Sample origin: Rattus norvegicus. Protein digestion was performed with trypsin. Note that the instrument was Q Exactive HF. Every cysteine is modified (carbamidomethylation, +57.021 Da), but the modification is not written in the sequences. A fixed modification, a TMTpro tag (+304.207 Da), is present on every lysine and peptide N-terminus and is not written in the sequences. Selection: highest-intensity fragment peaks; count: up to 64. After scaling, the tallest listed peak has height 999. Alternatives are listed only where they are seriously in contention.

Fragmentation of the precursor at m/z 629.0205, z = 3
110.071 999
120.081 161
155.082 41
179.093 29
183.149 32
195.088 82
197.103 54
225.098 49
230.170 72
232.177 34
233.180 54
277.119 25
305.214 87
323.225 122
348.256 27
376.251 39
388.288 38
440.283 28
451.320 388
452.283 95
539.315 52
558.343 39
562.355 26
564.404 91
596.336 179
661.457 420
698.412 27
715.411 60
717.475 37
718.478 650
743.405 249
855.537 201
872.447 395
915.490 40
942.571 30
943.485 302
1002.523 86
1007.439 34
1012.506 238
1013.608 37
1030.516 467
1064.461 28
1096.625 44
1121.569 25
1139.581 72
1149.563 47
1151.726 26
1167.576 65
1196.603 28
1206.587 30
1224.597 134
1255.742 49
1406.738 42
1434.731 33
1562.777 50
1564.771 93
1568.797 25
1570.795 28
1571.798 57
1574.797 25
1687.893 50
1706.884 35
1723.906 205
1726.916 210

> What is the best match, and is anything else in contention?
FSGFEASHGPIK - very strong, 99%

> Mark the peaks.
451.320 -> y_1; 564.404 -> y_2; 661.457 -> y_3; 718.478 -> y_4; 855.537 -> y_5; 942.571 -> y_6; 1013.608 -> y_7; 452.283 -> b_1; 539.315 -> b_2; 596.336 -> b_3; 743.405 -> b_4; 872.447 -> b_5; 943.485 -> b_6; 1030.516 -> b_7; 1167.576 -> b_8; 1224.597 -> b_9; 1434.731 -> b_11; 1012.506 -> b_7-H2O; 1149.563 -> b_8-H2O; 1206.587 -> b_9-H2O; 715.411 -> a_4; 915.490 -> a_6; 1002.523 -> a_7; 1139.581 -> a_8; 1196.603 -> a_9; 1406.738 -> a_11; 155.082 -> GP internal; 195.088 -> HG internal; 197.103 -> SH-CO internal; 225.098 -> SH internal; 277.119 -> FE internal; 110.071 -> immonium H; 120.081 -> immonium F; 305.214 -> cleaved tag

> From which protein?
protein-tyrosine-phosphatase (Ptprj, A0A0G2JXZ9), residues 853 to 864 (shared; other genes: 1).

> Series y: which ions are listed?
y1, y2, y3, y4, y5, y6 and y7.